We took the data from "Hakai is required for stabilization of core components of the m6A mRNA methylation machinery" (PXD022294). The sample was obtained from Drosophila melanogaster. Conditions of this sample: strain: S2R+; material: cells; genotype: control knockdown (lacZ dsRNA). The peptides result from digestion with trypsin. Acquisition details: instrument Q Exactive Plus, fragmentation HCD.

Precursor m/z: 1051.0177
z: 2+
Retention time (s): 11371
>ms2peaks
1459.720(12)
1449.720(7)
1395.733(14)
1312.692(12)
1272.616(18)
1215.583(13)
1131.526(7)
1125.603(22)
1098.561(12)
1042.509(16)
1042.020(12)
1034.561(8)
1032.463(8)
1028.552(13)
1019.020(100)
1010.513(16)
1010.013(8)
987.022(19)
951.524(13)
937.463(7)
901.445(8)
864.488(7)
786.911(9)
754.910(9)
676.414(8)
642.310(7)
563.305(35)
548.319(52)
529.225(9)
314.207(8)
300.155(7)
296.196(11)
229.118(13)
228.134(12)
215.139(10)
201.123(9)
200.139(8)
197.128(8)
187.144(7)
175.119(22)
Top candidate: DLANDIM[Oxidation]TLM[Oxidation]SSTKPYLR, near certain, 99%
PTMs: oxidation on M7 and oxidation on M10 | Theoretical neutral mass: 2100.0231 Da | Precursor error: -1.1 ppm | Backbone bonds with an ion: 11 of 17 | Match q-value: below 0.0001 | Species: Drosophila melanogaster | Measured neutral mass: 2100.021 Da
Assigned peaks: y1 = 175.119; y4 = 548.319; y5 = 676.414; y7 = 864.488; y8 = 951.524; y9 = 1098.561; y11 = 1312.692; y12 = 1459.720; y13 2+ = 786.911; y15 2+ = 901.445; b2 = 229.118; b3 = 300.155; b5 = 529.225; b6 = 642.310; y9-CH4SO = 1034.561; y12-CH4SO = 1395.733; y13-CH4SO 2+ = 754.910; a2 = 201.123; prec-CH4SO 2+ = 1019.020; prec-H2O 2+ = 1042.020; prec-NH3 2+ = 1042.509